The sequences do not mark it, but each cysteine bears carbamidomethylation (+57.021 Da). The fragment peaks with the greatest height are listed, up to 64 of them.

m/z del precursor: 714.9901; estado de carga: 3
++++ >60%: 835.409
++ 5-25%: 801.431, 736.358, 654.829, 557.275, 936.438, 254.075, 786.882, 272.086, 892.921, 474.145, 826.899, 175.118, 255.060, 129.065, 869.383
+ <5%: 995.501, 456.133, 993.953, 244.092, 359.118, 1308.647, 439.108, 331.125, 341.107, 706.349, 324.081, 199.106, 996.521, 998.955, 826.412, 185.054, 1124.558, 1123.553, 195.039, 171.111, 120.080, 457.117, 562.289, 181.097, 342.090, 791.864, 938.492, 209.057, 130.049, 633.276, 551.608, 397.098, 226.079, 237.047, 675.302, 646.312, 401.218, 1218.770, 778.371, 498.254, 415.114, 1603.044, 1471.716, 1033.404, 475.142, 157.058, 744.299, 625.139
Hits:
#1 (+42.01)-NDSDPTYGQQGHPNTWKR | 99%
PTMs: acetylation on the N-terminus
Chemical formula: C91H131N29O32
Precursor error: -1.4 ppm
Intensity explained: 81%
Bonds covered: 12 of 17
From protein: Lipoma-preferred partner (LPP, Q93052)
Organism: Homo sapiens
Observed mass: 2141.948 Da
Explained peaks:
a(1)	129.065
b(1)	157.058
internal-PT-CO	171.111
y(1)	175.118
internal-PT-H2O	181.097
internal-PT	199.106
a(2)	244.092
b(2)-H2O	254.075
b(2)-NH3	255.060
b(2)	272.086
a(3)	331.125
b(3)-H2O	341.107
b(3)-NH3	342.090
b(3)	359.118
y(6)++	401.218
b(4)-H2O	456.133
b(4)-NH3	457.117
b(4)	474.145
y(8)++	498.254
y(9)++	562.289
y(11)-NH3++	646.312
y(11)++	654.829
internal-PTYGQQ	675.302
y(12)++	736.358
y(13)-NH3++	778.371
y(13)++	786.882
y(6)	801.431
y(14)-H2O++	826.412
y(14)-NH3++	826.899
y(14)++	835.409
y(15)++	892.921
y(16)++	936.438
y(7)	938.492
y(17)++	993.953
y(8)	995.501
y(11)	1308.647
y(12)	1471.716

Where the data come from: Sample source (organism): Homo sapiens. The proteins had been digested by trypsin. Frag. method: HCD.